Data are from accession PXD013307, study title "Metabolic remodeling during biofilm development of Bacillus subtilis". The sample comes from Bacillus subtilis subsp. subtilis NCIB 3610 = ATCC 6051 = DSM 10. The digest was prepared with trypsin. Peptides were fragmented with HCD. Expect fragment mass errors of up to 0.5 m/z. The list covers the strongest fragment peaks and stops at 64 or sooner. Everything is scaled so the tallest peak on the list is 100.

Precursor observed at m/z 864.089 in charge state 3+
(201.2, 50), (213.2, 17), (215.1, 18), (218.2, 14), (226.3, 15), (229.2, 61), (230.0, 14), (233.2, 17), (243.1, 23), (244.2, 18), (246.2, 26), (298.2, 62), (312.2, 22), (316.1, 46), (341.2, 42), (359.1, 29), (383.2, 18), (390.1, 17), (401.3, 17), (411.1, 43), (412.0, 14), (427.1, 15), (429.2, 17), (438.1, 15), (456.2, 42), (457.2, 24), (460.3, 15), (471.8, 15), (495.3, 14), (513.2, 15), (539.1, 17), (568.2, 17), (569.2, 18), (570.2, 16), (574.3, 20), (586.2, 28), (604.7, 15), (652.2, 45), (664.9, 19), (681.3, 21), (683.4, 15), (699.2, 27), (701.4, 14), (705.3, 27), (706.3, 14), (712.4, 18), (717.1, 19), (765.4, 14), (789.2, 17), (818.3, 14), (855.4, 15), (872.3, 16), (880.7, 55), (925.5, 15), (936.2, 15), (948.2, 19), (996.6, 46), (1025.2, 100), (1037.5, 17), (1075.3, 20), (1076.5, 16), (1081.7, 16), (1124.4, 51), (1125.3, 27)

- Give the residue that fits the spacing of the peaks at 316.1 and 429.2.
  A gap of 113.1 fits leucine or isoleucine (L/I), residue mass 113.1.

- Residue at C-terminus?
  Arginine (R)

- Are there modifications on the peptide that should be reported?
  Yes, this peptide carries carbamidomethylation on C21.

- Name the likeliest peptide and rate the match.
  VESILGPGADDIWISTFHSMC(+57.02)VR, 0.99

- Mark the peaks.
    201.2 a2
  229.2 b2
  298.2 b3-H2O
  316.1 b3
  411.1 b4-H2O
  412.0 b4-H2O 13C
  429.2 b4
  513.2 y12³⁺
  652.2 y5
  664.9 y17³⁺
  712.4 y11²⁺
  789.2 y6
  936.2 y7
  948.2 y16²⁺
  996.6 y17²⁺
  1025.2 y18²⁺
  1037.5 y8
  1081.7 y19²⁺
  1124.4 y9
  1125.3 y9 13C